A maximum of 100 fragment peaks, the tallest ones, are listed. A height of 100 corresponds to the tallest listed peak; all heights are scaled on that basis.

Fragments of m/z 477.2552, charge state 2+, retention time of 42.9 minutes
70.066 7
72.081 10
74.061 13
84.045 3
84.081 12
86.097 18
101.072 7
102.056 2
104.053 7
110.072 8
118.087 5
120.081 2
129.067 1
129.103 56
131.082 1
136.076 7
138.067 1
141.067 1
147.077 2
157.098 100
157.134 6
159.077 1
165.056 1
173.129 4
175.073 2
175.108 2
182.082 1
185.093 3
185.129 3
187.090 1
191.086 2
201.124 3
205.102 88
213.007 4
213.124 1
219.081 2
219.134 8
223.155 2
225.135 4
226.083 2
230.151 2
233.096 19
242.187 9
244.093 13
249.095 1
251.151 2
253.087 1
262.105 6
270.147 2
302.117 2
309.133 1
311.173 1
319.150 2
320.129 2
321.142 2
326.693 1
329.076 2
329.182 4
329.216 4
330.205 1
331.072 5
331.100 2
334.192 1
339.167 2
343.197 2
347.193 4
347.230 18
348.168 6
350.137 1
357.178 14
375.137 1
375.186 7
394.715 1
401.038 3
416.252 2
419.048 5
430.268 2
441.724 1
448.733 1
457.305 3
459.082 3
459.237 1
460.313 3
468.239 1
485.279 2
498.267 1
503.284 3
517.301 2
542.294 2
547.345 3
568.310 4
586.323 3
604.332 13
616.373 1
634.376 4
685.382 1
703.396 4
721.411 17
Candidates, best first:
1. TMSSSIKTV (almost certain)
Mods: none; Elemental formula: C39H72N10O15S; Calculated mass: 952.4899 Da; Precursor mass error: +6.2 ppm; Intensity explained: 43%; Backbone bonds with an ion: 7 of 8; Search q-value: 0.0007; Taxon: Homo sapiens; Neutral mass: 952.496 Da; Order not fixed by the main ion series: T1-M2
Fragment assignments: 118.09 = y1 | 219.13 = y2 | 347.23 = y3 | 460.31 = y4 | 547.35 = y5 | 634.38 = y6 | 721.41 = y7 | 233.10 = b2 | 320.13 = b3 | 201.12 = y2-H2O | 329.22 = y3-H2O | 330.21 = y3-NH3 | 616.37 = y6-H2O | 703.40 = y7-H2O | 302.12 = b3-H2O | 74.06 = a1 | 205.10 = a2 | 244.09 = internal SSS-H2O | 262.11 = internal SSS | 375.19 = internal SSSI | 416.25 = internal SSIK | 430.27 = internal SIKT | 72.08 = V immonium | 84.08 = K-NH3 immonium | 86.10 = L/I immonium | 104.05 = M immonium

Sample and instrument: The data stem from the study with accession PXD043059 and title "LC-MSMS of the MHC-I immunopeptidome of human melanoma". Taxon: Homo sapiens. The study maps the MHC class I immunopeptidome of human melanoma to identify tumor antigens for immunotherapy. HLA class I-bound peptides were immunopurified and sequenced by LC-MS/MS, and the peptides were identified against sample-specific databases built from RNA-sequencing. The deposited runs come from several melanoma samples (cell lines or tumor tissues), each injected once or twice, with no treatment groups. Conditions of this sample: extract: MHC class I immunoprecipitated peptides. The experiment did not involve protease digestion of the sample. Measured on orbitrap.